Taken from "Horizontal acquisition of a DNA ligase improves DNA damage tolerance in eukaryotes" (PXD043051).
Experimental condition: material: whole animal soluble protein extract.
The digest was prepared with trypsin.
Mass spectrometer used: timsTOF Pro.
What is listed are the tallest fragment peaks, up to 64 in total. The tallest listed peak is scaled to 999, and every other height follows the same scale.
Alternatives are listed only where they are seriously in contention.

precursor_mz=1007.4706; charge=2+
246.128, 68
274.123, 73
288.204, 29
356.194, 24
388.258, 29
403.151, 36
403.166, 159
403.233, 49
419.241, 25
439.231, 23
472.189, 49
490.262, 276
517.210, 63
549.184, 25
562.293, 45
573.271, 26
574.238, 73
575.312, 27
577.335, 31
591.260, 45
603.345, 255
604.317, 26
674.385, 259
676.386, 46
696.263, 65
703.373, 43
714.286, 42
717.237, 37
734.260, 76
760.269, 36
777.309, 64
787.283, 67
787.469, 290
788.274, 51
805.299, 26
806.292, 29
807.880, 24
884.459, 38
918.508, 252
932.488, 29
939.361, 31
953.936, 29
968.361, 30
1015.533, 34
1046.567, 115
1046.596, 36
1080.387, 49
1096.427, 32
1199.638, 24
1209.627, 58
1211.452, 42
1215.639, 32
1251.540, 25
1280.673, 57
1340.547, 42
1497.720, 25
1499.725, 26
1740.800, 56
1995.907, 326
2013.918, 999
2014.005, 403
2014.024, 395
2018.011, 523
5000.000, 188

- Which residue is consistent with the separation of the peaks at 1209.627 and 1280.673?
  Measured gap 71.046 versus residue mass 71.037: a match to alanine (A).

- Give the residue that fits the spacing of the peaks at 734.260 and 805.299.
  The two peaks differ by 71.039; this matches alanine (A), residue mass 71.037.

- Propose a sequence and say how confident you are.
  C[Carbamidomethyl]LENGC[Carbamidomethyl]AYQMLAISDLR
Confidence in the match: confident, 99%

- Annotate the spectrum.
  a2 (246.128), b2 (274.123), y2 (288.204), b3 (403.166), y3 (403.233), y4 (490.262), b4 (517.210), b5 (574.238), y5 (603.345), y6 (674.385), b6-NH3 (717.237), b6 (734.260), a7 (777.309), b7-H2O (787.283), y7 (787.469), b7-NH3 (788.274), b7 (805.299), y8 (918.508), b8 (968.361), y9 (1046.567), b9 (1096.427), y10 (1209.627), y11 (1280.673), b11 (1340.547), y13 (1497.720), y15 (1740.800), p (2013.918)

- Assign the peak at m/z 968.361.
  Ion: b8. m/z: 968.361. Corresponds to the first 8 residues (CLENGCAY), charge 1+.

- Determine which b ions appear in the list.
  b2, b3, b4, b5, b6, b7, b8, b9 and b11.

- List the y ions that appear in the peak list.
  y2, y3, y4, y5, y6, y7, y8, y9, y10, y11, y13 and y15.